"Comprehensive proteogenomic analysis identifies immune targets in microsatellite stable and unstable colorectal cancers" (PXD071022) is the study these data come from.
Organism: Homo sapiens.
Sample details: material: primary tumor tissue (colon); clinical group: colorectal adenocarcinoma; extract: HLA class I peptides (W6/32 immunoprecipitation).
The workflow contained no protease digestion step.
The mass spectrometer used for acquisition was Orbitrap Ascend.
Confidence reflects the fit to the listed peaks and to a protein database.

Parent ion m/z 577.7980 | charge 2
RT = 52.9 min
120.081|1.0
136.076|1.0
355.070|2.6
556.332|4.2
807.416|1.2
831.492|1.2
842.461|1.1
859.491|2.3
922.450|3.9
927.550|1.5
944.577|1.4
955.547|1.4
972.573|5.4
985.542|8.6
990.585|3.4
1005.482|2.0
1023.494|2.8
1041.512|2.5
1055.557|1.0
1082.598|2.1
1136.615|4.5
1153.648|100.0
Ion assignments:
807.416 → b6
922.450 → b7 +D
1023.494 → b8 +T
842.461 → y7-H2O
1005.482 → b8-H2O
136.076 → Imm-Y
Best candidate: YMRDKLDTL (confidence 90%)
Modifications: none
Chemical formula: C50H83N13O16S
Calculated monoisotopic mass: 1153.5801 Da
Precursor mass error: +1.1 ppm
Explained intensity: 8%
Bonds covered: 3 of 8
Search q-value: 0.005
Observed mass: 1153.581 Da
Order not fixed by the main ion series: Y1-L6